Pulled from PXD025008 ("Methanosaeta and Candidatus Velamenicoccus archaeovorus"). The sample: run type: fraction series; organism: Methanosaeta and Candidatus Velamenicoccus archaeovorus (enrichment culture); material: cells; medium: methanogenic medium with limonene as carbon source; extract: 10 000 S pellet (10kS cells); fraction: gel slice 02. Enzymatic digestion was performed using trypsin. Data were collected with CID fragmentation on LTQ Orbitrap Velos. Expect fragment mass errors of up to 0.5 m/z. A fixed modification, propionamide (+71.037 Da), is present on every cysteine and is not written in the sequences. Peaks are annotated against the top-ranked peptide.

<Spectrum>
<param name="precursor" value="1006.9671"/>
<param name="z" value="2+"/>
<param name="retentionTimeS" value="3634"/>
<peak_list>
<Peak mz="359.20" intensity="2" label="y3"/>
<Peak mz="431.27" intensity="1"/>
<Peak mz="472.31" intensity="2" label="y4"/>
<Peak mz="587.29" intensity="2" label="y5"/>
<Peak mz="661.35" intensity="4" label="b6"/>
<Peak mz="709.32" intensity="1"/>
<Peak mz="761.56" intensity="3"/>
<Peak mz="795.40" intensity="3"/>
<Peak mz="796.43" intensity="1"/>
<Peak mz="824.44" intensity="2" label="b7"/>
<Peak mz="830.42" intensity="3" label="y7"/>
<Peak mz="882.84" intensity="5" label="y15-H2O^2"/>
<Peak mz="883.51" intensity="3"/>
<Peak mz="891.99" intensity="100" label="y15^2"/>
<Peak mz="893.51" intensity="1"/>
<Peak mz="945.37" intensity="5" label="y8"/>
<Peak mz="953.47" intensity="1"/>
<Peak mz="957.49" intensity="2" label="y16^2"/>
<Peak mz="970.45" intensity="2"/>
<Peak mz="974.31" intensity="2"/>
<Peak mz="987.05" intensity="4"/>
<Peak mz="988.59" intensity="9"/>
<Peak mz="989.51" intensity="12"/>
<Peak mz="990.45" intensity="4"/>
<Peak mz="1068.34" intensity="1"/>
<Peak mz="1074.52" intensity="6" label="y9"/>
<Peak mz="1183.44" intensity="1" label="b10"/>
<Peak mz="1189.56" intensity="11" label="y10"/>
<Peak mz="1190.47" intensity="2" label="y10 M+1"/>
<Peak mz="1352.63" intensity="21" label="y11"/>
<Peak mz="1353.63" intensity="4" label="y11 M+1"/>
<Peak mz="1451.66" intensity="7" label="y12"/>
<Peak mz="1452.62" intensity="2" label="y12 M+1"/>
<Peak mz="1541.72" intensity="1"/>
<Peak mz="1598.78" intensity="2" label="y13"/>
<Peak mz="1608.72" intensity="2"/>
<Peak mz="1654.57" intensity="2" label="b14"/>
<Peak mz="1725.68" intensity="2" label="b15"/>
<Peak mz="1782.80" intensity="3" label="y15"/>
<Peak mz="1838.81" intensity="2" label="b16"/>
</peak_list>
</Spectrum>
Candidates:
  VMPSFVYDEDNEDLAIR (confidence 0.99)
Mods: none | Elemental formula: C88H133N21O31S | Calculated monoisotopic mass: 2011.9197 Da | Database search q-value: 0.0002 | Observed mass: 2011.920 Da